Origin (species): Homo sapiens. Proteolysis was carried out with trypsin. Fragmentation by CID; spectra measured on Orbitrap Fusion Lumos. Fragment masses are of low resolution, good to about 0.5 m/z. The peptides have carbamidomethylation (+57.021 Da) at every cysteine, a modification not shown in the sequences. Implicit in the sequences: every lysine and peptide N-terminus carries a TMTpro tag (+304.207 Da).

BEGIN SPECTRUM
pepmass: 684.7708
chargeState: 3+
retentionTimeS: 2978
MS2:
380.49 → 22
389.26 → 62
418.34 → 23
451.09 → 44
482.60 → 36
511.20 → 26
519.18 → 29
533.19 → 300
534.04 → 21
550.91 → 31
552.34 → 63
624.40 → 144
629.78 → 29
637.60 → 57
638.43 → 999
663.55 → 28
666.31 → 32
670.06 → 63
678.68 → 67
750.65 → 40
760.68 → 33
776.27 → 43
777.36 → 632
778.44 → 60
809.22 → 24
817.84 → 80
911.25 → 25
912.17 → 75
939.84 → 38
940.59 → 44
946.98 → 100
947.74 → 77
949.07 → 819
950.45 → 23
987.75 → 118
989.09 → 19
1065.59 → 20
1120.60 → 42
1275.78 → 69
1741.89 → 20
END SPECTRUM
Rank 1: LNKTPIPQTK
Posterior probability: 99%
Other candidates: -
Modifications: only the fixed ones; Formula: C75[13C]21H165N17[15N]6O24; Precursor mass error: -0.9 ppm; Explained intensity: 55%; Backbone bonds with an ion: 5 of 9; Protein match: Titin (TTN, Q8WZ42); Position in protein: 23317-23326; Species: Homo sapiens; Precursor neutral mass: 2051.291 Da
What each peak is: [(389.26, "y4^2+"), (418.34, "b1"), (451.09, "y1"), (533.19, "b4^2+"), (552.34, "y2"), (638.43, "b6^2+"), (777.36, "y4"), (778.44, "y4 13C"), (817.84, "y9^2+"), (987.75, "y6"), (1065.59, "b4"), (1275.78, "b6")]